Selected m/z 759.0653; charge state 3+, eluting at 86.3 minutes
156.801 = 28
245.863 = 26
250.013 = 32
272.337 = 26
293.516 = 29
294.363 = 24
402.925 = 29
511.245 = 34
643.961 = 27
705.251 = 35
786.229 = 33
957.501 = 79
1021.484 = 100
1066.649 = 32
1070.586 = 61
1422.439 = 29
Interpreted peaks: 1021.484 -> y9 | 511.245 -> y9 2+ | 957.501 -> b9 | 1070.586 -> b10
Suggested sequence: IISREVSDGIIAPGYDEEALK
Chance of being right: 60%

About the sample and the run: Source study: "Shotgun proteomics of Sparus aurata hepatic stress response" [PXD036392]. Species sampled: Sparus aurata. The sample: material: liver; trial: overcrowding; time: 54 days. Digest: trypsin. Analysis was carried out on Q Exactive.